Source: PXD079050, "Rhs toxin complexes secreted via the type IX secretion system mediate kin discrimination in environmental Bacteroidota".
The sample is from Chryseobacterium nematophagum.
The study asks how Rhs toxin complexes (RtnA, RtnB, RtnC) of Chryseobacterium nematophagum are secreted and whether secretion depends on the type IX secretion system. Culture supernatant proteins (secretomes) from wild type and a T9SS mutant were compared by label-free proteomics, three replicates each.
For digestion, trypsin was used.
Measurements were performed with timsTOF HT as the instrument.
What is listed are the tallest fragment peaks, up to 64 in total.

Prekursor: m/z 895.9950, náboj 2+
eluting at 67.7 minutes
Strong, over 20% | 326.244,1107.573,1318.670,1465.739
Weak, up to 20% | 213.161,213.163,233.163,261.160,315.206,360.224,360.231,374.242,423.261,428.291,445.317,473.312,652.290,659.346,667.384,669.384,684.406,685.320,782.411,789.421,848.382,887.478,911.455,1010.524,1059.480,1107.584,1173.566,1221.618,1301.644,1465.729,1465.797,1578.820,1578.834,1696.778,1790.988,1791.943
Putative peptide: IVLFPNPVEN[Deamidated]MLYIK
Probability correct: 0.98
Alternative assignments: none in contention
Modifications: deamidation on N10
Formula: C86H135N17O22S
Calculated mass: 1789.9688 Da
Error: +3.7 ppm
Explained intensity: 84%
Backbone bonds with an ion: 10 of 14
Measured neutral mass: 1789.975 Da
Stretches of unproven order: I1-V2, M11-L12, Y13-K15
Ions assigned: 213.161 b2 | 233.163 internal LF-CO | 261.160 internal LF | 326.244 b3 | 360.231 internal VLF | 423.261 y3 | 445.317 a4 | 473.312 b4 | 652.290 internal PNPVEN[Deamidated] | 667.384 y5 | 684.406 b6 | 685.320 internal PVEN[Deamidated]ML | 782.411 y6 | 887.478 precursor-NH3++ | 911.455 y7 | 1010.524 y8 | 1107.573 y9 | 1221.618 y10 | 1301.644 y11-NH3 | 1318.670 y11 | 1465.739 y12 | 1578.820 y13